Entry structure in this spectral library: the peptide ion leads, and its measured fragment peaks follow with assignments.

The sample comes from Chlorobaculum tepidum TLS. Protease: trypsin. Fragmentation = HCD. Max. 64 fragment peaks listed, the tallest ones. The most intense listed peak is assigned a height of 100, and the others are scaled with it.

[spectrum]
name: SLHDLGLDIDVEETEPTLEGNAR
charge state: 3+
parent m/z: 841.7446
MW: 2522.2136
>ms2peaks
Masse 181.097 Int. 6 <internal-PT-H2O>
Masse 182.594 Int. 3
Masse 183.112 Int. 3 <b2-H2O>
Masse 185.092 Int. 4
Masse 187.108 Int. 5
Masse 187.144 Int. 3
Masse 193.740 Int. 3
Masse 199.107 Int. 4 <internal-PT>
Masse 201.123 Int. 9 <b2>
Masse 206.278 Int. 3
Masse 211.486 Int. 3
Masse 213.087 Int. 6 <internal-ET-H2O>
Masse 229.118 Int. 7 <internal-DL>
Masse 231.097 Int. 6 <internal-ET>
Masse 233.131 Int. 3
Masse 241.082 Int. 8 <internal-EE-H2O>
Masse 244.491 Int. 3
Masse 259.093 Int. 3 <internal-EE>
Masse 286.139 Int. 7 <internal-DLG>
Masse 312.155 Int. 14
Masse 320.171 Int. 5 <b3-H2O>
Masse 324.119 Int. 6
Masse 338.183 Int. 5 <b3>
Masse 342.128 Int. 4
Masse 344.146 Int. 8 <internal-DID>
Masse 347.410 Int. 3
Masse 387.167 Int. 7
Masse 411.224 Int. 8
Masse 417.220 Int. 13 <y4>
Masse 426.212 Int. 4 <b8++>
Masse 429.228 Int. 8 <y8++>
Masse 450.996 Int. 4
Masse 453.209 Int. 14 <b4>
Masse 469.764 Int. 4
Masse 546.264 Int. 9 <y5>
Masse 566.293 Int. 8 <b5>
Masse 623.315 Int. 10 <b6>
Masse 629.296 Int. 5
Masse 651.309 Int. 5
Masse 659.350 Int. 10 <y6>
Masse 708.162 Int. 5
Masse 736.396 Int. 10 <b7>
Masse 760.395 Int. 10 <y7>
Masse 779.588 Int. 5
Masse 851.426 Int. 21 <b8>
Masse 857.447 Int. 100 <y8>
Masse 953.435 Int. 4
Masse 964.508 Int. 8 <b9>
Masse 965.493 Int. 4
Masse 986.488 Int. 6 <y9>
Masse 1016.531 Int. 13
Masse 1079.536 Int. 28 <b10>
Masse 1087.532 Int. 12 <y10>
Masse 1178.604 Int. 8 <b11>
Masse 1217.579 Int. 5
Masse 1338.450 Int. 4
Masse 1345.627 Int. 8 <y12>
Est. probability: 0.99

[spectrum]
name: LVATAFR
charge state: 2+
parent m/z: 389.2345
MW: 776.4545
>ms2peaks
Masse 181.097 Int. 2
Masse 183.113 Int. 2
Masse 185.165 Int. 75 <a2>
Masse 188.038 Int. 3
Masse 190.098 Int. 4
Masse 191.118 Int. 5 <internal-AF-CO>
Masse 195.088 Int. 1
Masse 200.139 Int. 3
Masse 205.064 Int. 4
Masse 212.139 Int. 3
Masse 213.160 Int. 16 <b2>
Masse 215.139 Int. 3
Masse 218.150 Int. 1
Masse 219.113 Int. 4 <internal-AF>
Masse 226.119 Int. 13 <internal-ATA-H2O>
Masse 228.134 Int. 1
Masse 229.130 Int. 1
Masse 230.150 Int. 1
Masse 235.119 Int. 7
Masse 236.139 Int. 1
Masse 239.114 Int. 2
Masse 240.134 Int. 2
Masse 242.114 Int. 2
Masse 243.134 Int. 1
Masse 244.129 Int. 3 <internal-ATA>
Masse 248.160 Int. 2
Masse 254.150 Int. 1
Masse 258.145 Int. 2
Masse 262.154 Int. 1
Masse 276.155 Int. 2
Masse 287.151 Int. 1
Masse 300.083 Int. 2
Masse 305.161 Int. 16 <y2-NH3>
Masse 315.203 Int. 2
Masse 322.188 Int. 3 <y2>
Masse 325.187 Int. 5
Masse 336.168 Int. 1
Masse 355.153 Int. 1
Masse 363.203 Int. 2
Masse 367.208 Int. 2
Masse 375.200 Int. 3
Masse 376.199 Int. 10 <y3-NH3>
Masse 385.220 Int. 2
Masse 393.225 Int. 9 <y3>
Masse 444.292 Int. 1
Masse 464.256 Int. 3
Masse 477.247 Int. 2 <y4-NH3>
Masse 482.272 Int. 5
Masse 486.243 Int. 2
Masse 494.273 Int. 17 <y4>
Masse 504.256 Int. 2
Masse 521.283 Int. 4
Masse 526.277 Int. 1
Masse 530.271 Int. 1
Masse 547.299 Int. 10 <y5-H2O>
Masse 548.285 Int. 4 <y5-NH3>
Masse 565.310 Int. 100 <y5>
Masse 575.295 Int. 1
Masse 582.399 Int. 1
Masse 646.365 Int. 2 <y6-H2O>
Masse 664.378 Int. 20 <y6>
Est. probability: 0.99

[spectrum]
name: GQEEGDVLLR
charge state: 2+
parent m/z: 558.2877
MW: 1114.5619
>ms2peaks
Masse 185.165 Int. 6
Masse 186.087 Int. 49 <b2>
Masse 187.107 Int. 9
Masse 187.144 Int. 7
Masse 195.076 Int. 4
Masse 200.139 Int. 4
Masse 204.134 Int. 5
Masse 207.113 Int. 4
Masse 213.086 Int. 8
Masse 215.139 Int. 9
Masse 221.659 Int. 3
Masse 226.119 Int. 3
Masse 241.081 Int. 12 <internal-EE-H2O>
Masse 241.094 Int. 4
Masse 248.137 Int. 3
Masse 256.091 Int. 3
Masse 258.146 Int. 3
Masse 259.092 Int. 3 <internal-EE>
Masse 260.196 Int. 3
Masse 270.109 Int. 5
Masse 271.176 Int. 4 <y2-NH3>
Masse 272.124 Int. 4 <internal-GDV>
Masse 281.077 Int. 4
Masse 284.088 Int. 4
Masse 285.135 Int. 4
Masse 287.134 Int. 3 <a3>
Masse 288.203 Int. 17 <y2>
Masse 298.103 Int. 9 <b3-NH3>
Masse 299.171 Int. 11
Masse 315.130 Int. 9 <b3>
Masse 342.204 Int. 4
Masse 364.281 Int. 4
Masse 374.239 Int. 5
Masse 384.261 Int. 9 <y3-NH3>
Masse 385.209 Int. 5 <internal-GDVL>
Masse 393.224 Int. 8
Masse 401.287 Int. 21 <y3>
Masse 409.135 Int. 4
Masse 413.129 Int. 7
Masse 484.201 Int. 4
Masse 500.355 Int. 39 <y4>
Masse 512.198 Int. 4
Masse 515.099 Int. 3
Masse 531.762 Int. 4
Masse 532.255 Int. 4
Masse 566.068 Int. 4
Masse 586.282 Int. 3
Masse 605.306 Int. 11
Masse 615.383 Int. 11 <y5>
Masse 622.303 Int. 3
Masse 672.403 Int. 64 <y6>
Masse 683.332 Int. 4
Masse 783.434 Int. 9 <y7-H2O>
Masse 801.446 Int. 52 <y7>
Masse 912.476 Int. 17 <y8-H2O>
Masse 930.489 Int. 100 <y8>
Est. probability: 0.99

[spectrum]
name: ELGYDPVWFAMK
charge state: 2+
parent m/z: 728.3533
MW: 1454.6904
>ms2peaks
Masse 183.113 Int. 16
Masse 185.128 Int. 69
Masse 185.165 Int. 9
Masse 187.144 Int. 11
Masse 193.097 Int. 28
Masse 197.128 Int. 47
Masse 200.139 Int. 20
Masse 201.123 Int. 7
Masse 213.160 Int. 7
Masse 215.139 Int. 100 <a2>
Masse 219.113 Int. 10
Masse 221.092 Int. 12
Masse 225.123 Int. 38 <b2-H2O>
Masse 228.134 Int. 46
Masse 243.134 Int. 25 <b2>
Masse 253.191 Int. 9
Masse 254.150 Int. 15
Masse 260.197 Int. 12
Masse 278.153 Int. 15 <y2>
Masse 279.098 Int. 12
Masse 296.197 Int. 9
Masse 298.214 Int. 7
Masse 299.171 Int. 15
Masse 300.155 Int. 11 <b3>
Masse 306.159 Int. 8
Masse 310.209 Int. 6
Masse 312.155 Int. 14 <internal-DPV>
Masse 313.188 Int. 8
Masse 330.129 Int. 9
Masse 336.119 Int. 12 <internal-GYD>
Masse 341.219 Int. 10
Masse 349.190 Int. 20 <y3>
Masse 355.197 Int. 7
Masse 361.244 Int. 24
Masse 367.234 Int. 10
Masse 383.208 Int. 12 <internal-PVW>
Masse 405.192 Int. 14 <internal-WFA>
Masse 412.256 Int. 15
Masse 417.212 Int. 15
Masse 474.329 Int. 17
Masse 484.238 Int. 8
Masse 496.259 Int. 27 <y4>
Masse 526.254 Int. 8
Masse 530.276 Int. 12 <internal-PVWF>
Masse 544.259 Int. 6
Masse 573.398 Int. 11
Masse 601.315 Int. 15 <internal-PVWFA>
Masse 644.411 Int. 8
Masse 655.293 Int. 10
Masse 682.338 Int. 33 <y5>
Masse 688.430 Int. 9
Masse 732.355 Int. 9 <internal-PVWFAM>
Masse 803.451 Int. 25
Masse 805.427 Int. 8
Masse 878.459 Int. 75 <y7>
Masse 932.493 Int. 53
Masse 946.493 Int. 7
Masse 993.485 Int. 19 <y8>
Masse 1002.136 Int. 9
Masse 1045.576 Int. 29
Masse 1159.622 Int. 29
Masse 1213.569 Int. 22 <y10>
Masse 1272.696 Int. 8
Masse 1343.737 Int. 8
Est. probability: 0.99